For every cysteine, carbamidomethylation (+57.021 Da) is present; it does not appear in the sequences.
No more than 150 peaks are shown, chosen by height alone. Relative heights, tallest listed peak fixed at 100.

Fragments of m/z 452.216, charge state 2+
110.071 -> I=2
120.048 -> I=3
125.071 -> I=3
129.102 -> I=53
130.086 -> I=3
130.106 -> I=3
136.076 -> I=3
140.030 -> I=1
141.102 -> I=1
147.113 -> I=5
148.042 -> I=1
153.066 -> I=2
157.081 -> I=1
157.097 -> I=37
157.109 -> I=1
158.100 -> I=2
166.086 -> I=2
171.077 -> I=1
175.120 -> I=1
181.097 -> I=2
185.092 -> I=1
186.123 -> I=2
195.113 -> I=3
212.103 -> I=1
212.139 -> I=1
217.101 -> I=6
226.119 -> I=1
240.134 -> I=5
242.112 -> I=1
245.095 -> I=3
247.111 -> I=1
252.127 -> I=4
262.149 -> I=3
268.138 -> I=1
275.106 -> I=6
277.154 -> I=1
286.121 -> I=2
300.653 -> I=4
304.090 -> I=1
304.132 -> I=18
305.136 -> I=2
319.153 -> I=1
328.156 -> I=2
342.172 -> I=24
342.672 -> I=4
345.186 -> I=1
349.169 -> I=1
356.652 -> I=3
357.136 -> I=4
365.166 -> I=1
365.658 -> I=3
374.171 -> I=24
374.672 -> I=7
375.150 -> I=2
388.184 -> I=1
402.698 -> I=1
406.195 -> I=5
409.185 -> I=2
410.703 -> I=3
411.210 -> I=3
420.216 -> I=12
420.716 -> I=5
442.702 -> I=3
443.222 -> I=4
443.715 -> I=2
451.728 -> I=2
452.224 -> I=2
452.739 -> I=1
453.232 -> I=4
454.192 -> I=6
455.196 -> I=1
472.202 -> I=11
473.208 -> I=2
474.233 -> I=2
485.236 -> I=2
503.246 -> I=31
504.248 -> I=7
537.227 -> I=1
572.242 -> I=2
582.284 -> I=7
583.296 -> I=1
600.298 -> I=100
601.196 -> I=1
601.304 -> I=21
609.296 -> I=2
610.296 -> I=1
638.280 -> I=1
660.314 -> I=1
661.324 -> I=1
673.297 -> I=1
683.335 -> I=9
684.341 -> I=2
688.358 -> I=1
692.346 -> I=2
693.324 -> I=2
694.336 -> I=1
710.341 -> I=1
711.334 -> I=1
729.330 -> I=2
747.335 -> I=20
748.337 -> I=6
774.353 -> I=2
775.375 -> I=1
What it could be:
  GVM[+15.9949]PPGSDK	0.99
Formula: C37H62N10O14S; Explained intensity: 79%; Bond coverage: 6 of 8; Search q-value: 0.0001; Measured neutral mass: 902.417 Da
Peak identities: 147.113 (y1), 349.169 (y3), 406.195 (y4), 503.246 (y5), 252.127 (y5^2+), 600.298 (y6), 300.653 (y6^2+), 747.335 (y7), 374.171 (y7^2+), 157.097 (b2), 304.132 (b3), 130.086 (y1-NH3), 388.184 (y4-H2O), 485.236 (y5-H2O), 582.284 (y6-H2O), 683.335 (y7-CH4SO), 729.330 (y7-H2O), 342.172 (y7-CH4SO^2+), 365.166 (y7-H2O^2+), 365.658 (y7-NH3^2+), 240.134 (b3-CH4SO), 286.121 (b3-H2O), 693.324 (b8-CH4SO), 129.102 (a2), 420.216 (precursor-CH4SO^2+), 195.113 (internal PP), 217.101 (internal M[+15.9949]P-CO), 242.112 (internal PGS), 245.095 (internal M[+15.9949]P), 247.111 (internal VM[+15.9949]), 454.192 (internal PPGSD), 130.106 (a2 isotope), 158.100 (b2 isotope), 305.136 (b3 isotope), 342.672 (y7-CH4SO^2+ isotope), 374.672 (y7^2+ isotope), 420.716 (precursor-CH4SO^2+ isotope), 455.196 (internal PPGSD isotope), 504.248 (y5 isotope), 601.304 (y6 isotope), 684.341 (y7-CH4SO isotope), 748.337 (y7 isotope)

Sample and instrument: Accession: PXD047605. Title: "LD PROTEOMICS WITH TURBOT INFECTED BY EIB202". The biological source of the sample is Scophthalmus maximus. Turbot were injected intraperitoneally with PBS, live Edwardsiella piscicida EIB202, or inactivated EIB202 to test how immune stimulation changes the liver lipid droplet proteome. Liver lipid droplets were isolated 48 hours after injection and analysed by label-free quantitative proteomics. Conditions of this sample: material: liver lipid droplets; time: 48 hours post-injection; treatment: PBS injection (control). Proteins were cut into peptides with trypsin. Run on Q Exactive HF, fragmented with HCD.